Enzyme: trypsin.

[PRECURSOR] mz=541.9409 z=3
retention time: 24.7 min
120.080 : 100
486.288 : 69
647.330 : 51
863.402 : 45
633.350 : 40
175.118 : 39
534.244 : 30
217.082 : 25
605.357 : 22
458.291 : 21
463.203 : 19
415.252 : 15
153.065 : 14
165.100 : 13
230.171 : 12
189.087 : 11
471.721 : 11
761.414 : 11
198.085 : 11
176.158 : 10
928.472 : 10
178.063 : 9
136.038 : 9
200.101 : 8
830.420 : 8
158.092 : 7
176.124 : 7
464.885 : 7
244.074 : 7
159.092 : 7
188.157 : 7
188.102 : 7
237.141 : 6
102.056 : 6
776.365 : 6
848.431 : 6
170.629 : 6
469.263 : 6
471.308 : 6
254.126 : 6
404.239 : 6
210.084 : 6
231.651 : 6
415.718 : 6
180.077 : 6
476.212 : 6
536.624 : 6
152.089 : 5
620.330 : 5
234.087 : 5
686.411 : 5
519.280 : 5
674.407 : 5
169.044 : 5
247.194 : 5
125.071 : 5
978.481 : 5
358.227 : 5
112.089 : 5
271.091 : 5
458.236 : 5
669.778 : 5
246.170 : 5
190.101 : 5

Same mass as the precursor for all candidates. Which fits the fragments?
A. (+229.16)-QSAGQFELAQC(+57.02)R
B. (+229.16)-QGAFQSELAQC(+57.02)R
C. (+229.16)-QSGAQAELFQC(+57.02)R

Chosen: B ((+229.16)-QGAFQSELAQC(+57.02)R).

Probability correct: 0.99
Assignments:
imm. E 102.06
imm. F 120.08
y1-NH3 158.09
y1 175.12
internal SE-CO 189.09
internal AQ 200.10
internal SE 217.08
tag ion 230.17
b1 358.23
b2 415.25
a3 458.29
y3 463.20
b3-NH3 469.26
b3 486.29
y4 534.24
a4 605.36
b4 633.35
y5 647.33
b5 761.41
y6 776.37
b6-H2O 830.42
b6 848.43
y7 863.40